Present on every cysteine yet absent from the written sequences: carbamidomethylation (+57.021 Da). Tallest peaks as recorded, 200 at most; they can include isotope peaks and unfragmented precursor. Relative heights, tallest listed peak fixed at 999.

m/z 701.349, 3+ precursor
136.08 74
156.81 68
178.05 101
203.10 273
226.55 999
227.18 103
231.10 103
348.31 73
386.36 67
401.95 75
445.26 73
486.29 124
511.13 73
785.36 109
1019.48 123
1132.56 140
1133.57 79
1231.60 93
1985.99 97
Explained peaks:
y7	785.36
y9	1019.48
y10	1132.56
y11	1231.60
b2	231.10
a2	203.10
immonium Y	136.08
y10 isotope	1133.57
Sequence: TEQGDLNLVLYAGHGDFPR
Conf.: 90%
Not ruled out: none in contention
Mods: none; Backbone bonds with an ion: 5 of 18; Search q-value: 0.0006

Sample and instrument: Experimental condition: organism: Fervidobacterium sp; strain: DSM 21710; genome: CP126500. For digestion, trypsin was used. Spectrometer: Orbitrap Exploris 480.